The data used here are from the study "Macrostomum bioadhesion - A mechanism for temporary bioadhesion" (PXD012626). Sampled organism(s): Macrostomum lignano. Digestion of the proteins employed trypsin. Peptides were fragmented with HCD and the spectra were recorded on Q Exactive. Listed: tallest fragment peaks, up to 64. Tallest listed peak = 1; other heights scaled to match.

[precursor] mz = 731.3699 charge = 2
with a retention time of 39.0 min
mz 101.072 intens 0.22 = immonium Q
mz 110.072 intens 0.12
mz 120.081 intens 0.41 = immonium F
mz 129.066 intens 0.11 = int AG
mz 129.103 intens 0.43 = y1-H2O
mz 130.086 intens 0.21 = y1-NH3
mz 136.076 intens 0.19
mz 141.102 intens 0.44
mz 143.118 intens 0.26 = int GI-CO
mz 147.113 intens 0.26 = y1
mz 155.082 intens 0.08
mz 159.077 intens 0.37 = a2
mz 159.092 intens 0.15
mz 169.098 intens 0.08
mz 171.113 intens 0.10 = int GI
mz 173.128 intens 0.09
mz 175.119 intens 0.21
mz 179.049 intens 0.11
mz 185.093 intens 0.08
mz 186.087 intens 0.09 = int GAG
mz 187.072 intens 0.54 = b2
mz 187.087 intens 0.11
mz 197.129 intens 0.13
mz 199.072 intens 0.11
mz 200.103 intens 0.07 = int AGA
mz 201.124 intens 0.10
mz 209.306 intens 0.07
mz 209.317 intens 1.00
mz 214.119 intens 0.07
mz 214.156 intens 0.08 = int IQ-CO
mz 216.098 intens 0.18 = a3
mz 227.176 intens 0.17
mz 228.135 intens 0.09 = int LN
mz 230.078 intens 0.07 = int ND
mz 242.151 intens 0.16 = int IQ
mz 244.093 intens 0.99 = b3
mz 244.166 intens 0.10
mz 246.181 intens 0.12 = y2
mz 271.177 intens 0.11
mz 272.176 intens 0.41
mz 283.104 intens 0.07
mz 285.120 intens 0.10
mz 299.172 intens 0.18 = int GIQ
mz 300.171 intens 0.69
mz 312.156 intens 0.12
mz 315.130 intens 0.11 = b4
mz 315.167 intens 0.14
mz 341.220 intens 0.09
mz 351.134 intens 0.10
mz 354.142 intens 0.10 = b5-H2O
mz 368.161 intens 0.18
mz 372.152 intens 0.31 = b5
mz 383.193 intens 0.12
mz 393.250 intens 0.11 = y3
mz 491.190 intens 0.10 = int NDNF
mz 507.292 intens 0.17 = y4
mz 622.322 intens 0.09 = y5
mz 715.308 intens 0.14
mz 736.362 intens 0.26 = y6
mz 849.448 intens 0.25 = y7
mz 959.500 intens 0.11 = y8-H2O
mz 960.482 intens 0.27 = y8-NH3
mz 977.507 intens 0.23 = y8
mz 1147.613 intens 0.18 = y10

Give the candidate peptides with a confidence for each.
DAGAGIQLNDNFVK
Probability: 0.99
Could also be: none

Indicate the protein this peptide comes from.
Uncharacterized protein (BOX15_Mlig029440g2, A0A267F303), residues 296 to 309; the same sequence is also encoded elsewhere (other genes: 1).